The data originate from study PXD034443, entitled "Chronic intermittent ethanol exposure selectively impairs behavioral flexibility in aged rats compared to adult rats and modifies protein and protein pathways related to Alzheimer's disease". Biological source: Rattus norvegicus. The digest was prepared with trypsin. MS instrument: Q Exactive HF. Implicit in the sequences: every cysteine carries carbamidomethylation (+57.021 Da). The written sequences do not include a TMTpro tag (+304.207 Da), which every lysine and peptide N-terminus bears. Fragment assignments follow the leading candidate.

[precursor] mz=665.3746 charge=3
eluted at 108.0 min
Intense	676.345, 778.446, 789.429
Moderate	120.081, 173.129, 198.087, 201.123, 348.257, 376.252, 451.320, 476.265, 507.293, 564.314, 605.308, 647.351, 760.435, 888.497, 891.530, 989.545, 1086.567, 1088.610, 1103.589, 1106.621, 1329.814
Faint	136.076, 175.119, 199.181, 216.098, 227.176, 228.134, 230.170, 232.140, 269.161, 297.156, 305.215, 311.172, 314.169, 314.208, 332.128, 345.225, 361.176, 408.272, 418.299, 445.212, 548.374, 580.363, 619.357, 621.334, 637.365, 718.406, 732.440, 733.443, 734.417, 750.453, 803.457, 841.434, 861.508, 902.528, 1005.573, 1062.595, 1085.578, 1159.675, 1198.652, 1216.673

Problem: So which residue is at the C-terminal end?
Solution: That is arginine (R).

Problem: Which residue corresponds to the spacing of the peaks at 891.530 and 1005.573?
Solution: Gap: 114.043 | Match: asparagine (N) | Residue mass: 114.043

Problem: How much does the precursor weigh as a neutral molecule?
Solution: 1993.102 Da = 3 × (m/z − 1.00728).

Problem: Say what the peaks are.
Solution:
- 789.429: y7
- 778.446: b5
- 676.345: y6
- 647.351: b4-H2O
- 891.530: b6
- 888.497: y8
- 1088.610: b8-H2O
- 1103.589: y10
- 760.435: b5-H2O
- 989.545: y9
- 605.308: y5
- 476.265: y4
- 1106.621: b8
- 564.314: b3
- 173.129: int TV-CO
- 1086.567: y10-NH3
- 348.257: a1
- 507.293: b2
- 198.087: int NT-H2O
- 376.252: b1
- 201.123: int TV
- 1005.573: b7
- 175.119: y1
- 305.215: whole tag
- 216.098: int NT
- 1085.578: y10-H2O
- 228.134: int LN
- 232.140: y2
- 750.453: a5
- 314.169: int IAE
- 1198.652: y11-H2O
- 314.208: int TVI
- 1216.673: y11
- 345.225: y3
- 199.181: int LL-CO
- 332.128: int AEM
- 445.212: int IAEM
- 227.176: int LL

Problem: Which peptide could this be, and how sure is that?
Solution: AMGTLLNTVIAEMIGR (confidence 99%)

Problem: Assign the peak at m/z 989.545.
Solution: The identity of the m/z 989.545 peak is y9: the last 9 residues (TVIAEMIGR), charge 1+.